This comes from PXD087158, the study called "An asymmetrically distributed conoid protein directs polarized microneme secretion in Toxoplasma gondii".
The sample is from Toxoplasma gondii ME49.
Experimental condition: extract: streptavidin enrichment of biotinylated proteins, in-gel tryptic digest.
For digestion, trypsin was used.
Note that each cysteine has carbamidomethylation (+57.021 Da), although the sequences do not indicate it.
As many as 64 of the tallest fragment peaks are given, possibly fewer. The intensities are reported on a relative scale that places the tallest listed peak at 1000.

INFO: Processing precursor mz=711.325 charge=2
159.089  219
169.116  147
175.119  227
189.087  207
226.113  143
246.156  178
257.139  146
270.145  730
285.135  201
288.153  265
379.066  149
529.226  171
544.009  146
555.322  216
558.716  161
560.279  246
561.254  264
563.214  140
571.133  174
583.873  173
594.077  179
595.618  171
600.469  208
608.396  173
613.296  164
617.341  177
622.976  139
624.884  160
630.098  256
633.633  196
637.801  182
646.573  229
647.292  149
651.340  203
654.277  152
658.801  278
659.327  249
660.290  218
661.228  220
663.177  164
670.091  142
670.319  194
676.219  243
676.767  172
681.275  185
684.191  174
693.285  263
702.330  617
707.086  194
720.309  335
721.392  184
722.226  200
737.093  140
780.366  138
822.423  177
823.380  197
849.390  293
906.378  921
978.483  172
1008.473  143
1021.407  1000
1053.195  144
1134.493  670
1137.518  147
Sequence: TSVLDGEADETER - 99%
Mods: none | Monoisotopic mass: 1420.6318 Da | Backbone bonds with an ion: 6 of 12 | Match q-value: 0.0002 | Protein's organism: Toxoplasma gondii | Residues whose order the peaks leave open: T1-S2, G6-E7, A8-E12
Identified fragments: 175.119 [y1], 189.087 [b2], 270.145 [b3-H2O], 288.153 [b3], 702.330 [b7], 720.309 [y6], 906.378 [y8], 1021.407 [y9], 1134.493 [y10]